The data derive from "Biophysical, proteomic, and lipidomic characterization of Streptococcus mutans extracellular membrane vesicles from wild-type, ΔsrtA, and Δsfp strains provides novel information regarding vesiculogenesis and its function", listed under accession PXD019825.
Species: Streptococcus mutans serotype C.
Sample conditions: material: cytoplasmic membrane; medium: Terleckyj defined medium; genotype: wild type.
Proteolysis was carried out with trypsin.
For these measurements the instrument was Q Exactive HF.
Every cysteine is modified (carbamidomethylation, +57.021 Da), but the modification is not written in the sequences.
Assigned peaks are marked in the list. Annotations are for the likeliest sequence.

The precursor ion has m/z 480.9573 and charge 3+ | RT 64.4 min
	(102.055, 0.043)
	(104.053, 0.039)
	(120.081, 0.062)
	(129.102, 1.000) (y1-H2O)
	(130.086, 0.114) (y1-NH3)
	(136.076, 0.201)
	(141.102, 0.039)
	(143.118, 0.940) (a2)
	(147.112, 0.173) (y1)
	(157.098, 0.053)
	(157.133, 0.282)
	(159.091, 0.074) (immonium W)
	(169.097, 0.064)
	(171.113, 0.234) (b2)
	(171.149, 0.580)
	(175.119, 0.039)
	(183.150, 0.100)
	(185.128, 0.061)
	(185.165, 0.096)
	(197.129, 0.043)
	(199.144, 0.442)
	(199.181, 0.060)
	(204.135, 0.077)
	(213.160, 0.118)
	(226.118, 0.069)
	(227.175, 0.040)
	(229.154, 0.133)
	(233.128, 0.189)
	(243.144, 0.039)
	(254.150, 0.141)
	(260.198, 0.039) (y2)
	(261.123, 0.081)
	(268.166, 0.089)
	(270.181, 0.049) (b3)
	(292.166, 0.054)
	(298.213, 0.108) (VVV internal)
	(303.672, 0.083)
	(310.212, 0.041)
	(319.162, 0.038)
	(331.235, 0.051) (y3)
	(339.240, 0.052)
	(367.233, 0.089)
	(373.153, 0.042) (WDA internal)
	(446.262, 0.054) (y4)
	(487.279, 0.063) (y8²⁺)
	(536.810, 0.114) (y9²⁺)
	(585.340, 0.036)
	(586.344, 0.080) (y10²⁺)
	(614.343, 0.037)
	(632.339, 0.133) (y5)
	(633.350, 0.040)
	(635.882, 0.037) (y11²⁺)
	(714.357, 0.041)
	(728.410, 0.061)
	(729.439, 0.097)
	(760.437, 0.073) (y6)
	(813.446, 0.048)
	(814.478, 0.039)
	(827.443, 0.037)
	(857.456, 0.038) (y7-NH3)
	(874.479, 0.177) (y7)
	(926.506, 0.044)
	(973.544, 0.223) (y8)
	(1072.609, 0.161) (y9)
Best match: GIVVVVNKWDAIK
Confidence: very strong, 99%
Elemental formula: C68H113N17O17
Calculated mass: 1439.8500 Da
Intensity explained: 50%
Bond coverage: 11 of 12
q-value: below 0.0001
Protein match: GTPase Der (der, Q8DS90)
Protein positions: 288-300
Organism: Streptococcus mutans